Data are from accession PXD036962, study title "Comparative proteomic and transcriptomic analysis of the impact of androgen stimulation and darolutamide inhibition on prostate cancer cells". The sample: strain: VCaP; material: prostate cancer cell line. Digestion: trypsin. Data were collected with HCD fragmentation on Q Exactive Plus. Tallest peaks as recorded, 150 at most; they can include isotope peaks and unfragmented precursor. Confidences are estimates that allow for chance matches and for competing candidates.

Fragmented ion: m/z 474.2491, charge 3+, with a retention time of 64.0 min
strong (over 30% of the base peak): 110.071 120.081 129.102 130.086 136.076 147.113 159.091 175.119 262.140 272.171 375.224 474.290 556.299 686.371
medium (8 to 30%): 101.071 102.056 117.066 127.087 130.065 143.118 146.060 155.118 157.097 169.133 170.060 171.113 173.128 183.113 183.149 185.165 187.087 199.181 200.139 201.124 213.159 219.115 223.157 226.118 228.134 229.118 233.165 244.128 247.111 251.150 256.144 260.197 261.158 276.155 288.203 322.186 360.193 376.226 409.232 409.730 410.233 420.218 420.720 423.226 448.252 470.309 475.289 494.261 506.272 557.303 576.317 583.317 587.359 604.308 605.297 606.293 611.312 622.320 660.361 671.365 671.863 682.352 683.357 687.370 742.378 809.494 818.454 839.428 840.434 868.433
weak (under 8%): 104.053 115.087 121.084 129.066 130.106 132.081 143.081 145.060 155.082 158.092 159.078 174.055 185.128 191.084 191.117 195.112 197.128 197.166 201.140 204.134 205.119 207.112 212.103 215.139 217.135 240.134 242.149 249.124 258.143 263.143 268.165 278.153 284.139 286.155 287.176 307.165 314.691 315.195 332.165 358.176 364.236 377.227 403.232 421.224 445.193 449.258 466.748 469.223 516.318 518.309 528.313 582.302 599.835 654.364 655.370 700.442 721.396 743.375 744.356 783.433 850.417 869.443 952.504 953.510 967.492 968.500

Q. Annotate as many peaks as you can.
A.
104.05 imm(M)
110.07 imm(H)
120.08 imm(F)
121.08 imm(F) isotope
155.08 b2-64
158.09 y1-17
159.09 imm(W)
175.12 y1
191.08 a2
205.12 y3^2
268.17 b3-64
272.17 y2
322.19 ALH internal
332.17 b3
364.24 LHL internal
409.23 y3
420.22 y6^2
420.72 y6^2 isotope
421.22 y6^2 2nd isotope
469.22 b4
518.31 b5-64
556.30 y4
557.30 y4 isotope
582.30 b5
742.38 y5
743.38 y5 isotope
839.43 y6
840.43 y6 isotope
952.50 y7
953.51 y7 isotope

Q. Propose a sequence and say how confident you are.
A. M(ox)ALHLPWFHPR (high)
Another precursor seems to contribute: KISLEDIQAFEK (3+, m/z 474.26): y1 147.11, y2 276.16, y3 423.23, y4 494.26, y5 622.32, b6 686.37